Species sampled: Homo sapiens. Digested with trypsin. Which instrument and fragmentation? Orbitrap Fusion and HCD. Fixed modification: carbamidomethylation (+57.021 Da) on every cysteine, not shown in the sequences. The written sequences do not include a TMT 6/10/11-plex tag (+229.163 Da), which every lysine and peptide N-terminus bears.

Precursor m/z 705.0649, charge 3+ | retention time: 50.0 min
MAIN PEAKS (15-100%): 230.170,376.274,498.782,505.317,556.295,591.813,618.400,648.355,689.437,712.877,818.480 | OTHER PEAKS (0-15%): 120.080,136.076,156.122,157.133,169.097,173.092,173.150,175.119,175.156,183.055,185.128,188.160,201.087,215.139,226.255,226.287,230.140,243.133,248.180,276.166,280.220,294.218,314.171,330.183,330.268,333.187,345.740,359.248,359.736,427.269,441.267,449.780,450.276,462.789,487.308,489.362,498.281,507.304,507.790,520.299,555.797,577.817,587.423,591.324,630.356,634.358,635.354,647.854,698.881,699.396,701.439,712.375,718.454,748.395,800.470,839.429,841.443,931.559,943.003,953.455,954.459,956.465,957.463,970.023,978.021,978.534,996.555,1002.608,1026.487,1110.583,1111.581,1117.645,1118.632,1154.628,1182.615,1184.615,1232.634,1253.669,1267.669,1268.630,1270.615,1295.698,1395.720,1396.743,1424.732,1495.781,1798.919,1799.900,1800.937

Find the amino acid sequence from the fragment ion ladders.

The precursor appears at m/z 705.0649 with charge 3+; its neutral mass is 2112.173 Da.

y ladder, starting at 19.018 for water plus a proton, read from the C-terminus:
y1 376.274: +357.256 = K(+229.16)
y2 505.317: +129.043 = E
y3 618.400: +113.083 = L/I
y4 689.437: +71.037 = A
y5 818.480: +129.043 = E
y6 931.559: +113.079 = L/I
y7 1002.608: +71.049 = A
y? 1395.720: +393.112 = an open gap
From the last y ion to the intact peptide (MH+): 717.46 = perhaps K(+229.16) + M, after taking off the terminal +229.16 (order unknown)

The b ladder begins at 1.007 (a proton) and is read from the N-terminus:
b1 587.423: +586.416 = K(+229.16) with the terminal +229.16
b? 996.555: +409.132 = an open gap
b? 1111.581: +115.026 = D
b? 1182.615: +71.034 = A
b? 1295.698: +113.083 = L/I
b? 1424.732: +129.034 = E
b? 1495.781: +71.049 = A
Interval from the last b ion to the full peptide (MH+ less H2O): 599.39 = an open gap

Joining the ladders at b 587.423 and y 1395.720: 131.04 = M
Joining the ladders at b 996.555 and y 1395.720: 278.09 = perhaps D + Y, or M + M(+15.99) (order unknown)

From these steps alone: KM[278.09 Da]DALEALEK. Read L as L or I.

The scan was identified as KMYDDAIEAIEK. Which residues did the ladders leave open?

278.09 = YD (calculated 278.090)
Its calculated mass is 2112.175 Da, and the precursor gives 2112.173.

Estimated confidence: 99%
Matched peaks:
136.076 immonium Y
157.133 internal AI-CO
173.092 internal EA-CO
185.128 internal AI
201.087 internal EA
215.139 internal IE-CO
230.170 tag ion
243.133 internal IE
294.218 b1²⁺
314.171 internal AIE
359.248 y1-NH3
359.736 b2²⁺
376.274 y1
441.267 b3²⁺
487.308 y2-H2O
498.782 b4²⁺
505.317 y2
556.295 b5²⁺
587.423 b1
591.813 b6²⁺
618.400 y3
648.355 b7²⁺
689.437 y4
701.439 b2-NH3
712.877 b8²⁺
748.395 b9²⁺
800.470 y5-H2O
818.480 y5
931.559 y6
978.534 b4-H2O
996.555 b4
1002.608 y7
1111.581 b5
1154.628 a6
1182.615 b6
1295.698 b7
1395.720 y10
1396.743 a8
1424.732 b8
1495.781 b9